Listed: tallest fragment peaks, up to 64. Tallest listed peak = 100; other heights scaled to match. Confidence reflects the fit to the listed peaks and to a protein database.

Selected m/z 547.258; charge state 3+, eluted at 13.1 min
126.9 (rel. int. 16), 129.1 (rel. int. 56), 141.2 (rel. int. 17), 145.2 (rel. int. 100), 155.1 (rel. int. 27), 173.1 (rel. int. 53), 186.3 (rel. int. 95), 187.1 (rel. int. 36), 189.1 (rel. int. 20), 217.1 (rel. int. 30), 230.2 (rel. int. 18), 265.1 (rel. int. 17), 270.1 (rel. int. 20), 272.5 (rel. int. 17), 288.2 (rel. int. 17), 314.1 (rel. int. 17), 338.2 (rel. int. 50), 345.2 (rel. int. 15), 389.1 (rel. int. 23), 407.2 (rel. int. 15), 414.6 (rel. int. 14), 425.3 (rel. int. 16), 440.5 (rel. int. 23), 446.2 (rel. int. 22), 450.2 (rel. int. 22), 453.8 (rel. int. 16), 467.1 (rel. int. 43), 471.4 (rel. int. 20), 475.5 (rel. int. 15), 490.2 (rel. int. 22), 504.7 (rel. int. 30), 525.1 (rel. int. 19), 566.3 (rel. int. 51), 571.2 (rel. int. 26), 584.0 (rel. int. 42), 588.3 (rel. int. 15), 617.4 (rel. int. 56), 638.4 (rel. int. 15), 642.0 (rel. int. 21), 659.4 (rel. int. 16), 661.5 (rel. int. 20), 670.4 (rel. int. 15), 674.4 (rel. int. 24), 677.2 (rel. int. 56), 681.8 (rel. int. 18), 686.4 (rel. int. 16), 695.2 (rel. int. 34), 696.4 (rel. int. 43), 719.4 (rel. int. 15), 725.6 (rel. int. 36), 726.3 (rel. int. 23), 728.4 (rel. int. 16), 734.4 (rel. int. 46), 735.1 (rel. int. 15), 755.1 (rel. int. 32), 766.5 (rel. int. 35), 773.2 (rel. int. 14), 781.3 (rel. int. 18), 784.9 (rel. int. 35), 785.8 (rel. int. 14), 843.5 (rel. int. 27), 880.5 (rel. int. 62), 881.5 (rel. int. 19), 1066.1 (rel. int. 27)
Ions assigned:
  338.2 y2
  467.1 y3
  566.3 y4
  695.2 y5
  766.5 y6
  880.5 y7
  504.7 y8++
  584.0 y10++
  677.2 y12++
  734.4 y13++
  490.2 y13+++
  784.9 y14++
  173.1 b2
  450.2 y3-NH3
  155.1 b2-H2O
  270.1 b3-H2O
  145.2 a2
  288.2 b3 or b6++
  881.5 y7 13C
Assignment: ATDADTGKNAEVEYR
Confidence in the match: very strong, 99%
Chemical formula: C67H106N20O28
Calculated mass: 1638.7485 Da
Matched intensity: 42%
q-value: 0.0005
Source protein: Cadherin-10 (CDH10, Q9Y6N8)
Residues the ladder does not order: A4-D5, T6-G7, Y14-R15

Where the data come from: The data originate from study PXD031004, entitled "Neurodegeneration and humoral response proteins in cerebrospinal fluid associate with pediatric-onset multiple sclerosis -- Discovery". Species of origin: Homo sapiens. Sample details: material: cerebrospinal fluid; time: first demyelinating attack. Peptides were generated by digestion with trypsin. The instrument was Orbitrap Fusion. Fragment m/z values are accurate only to about 0.5.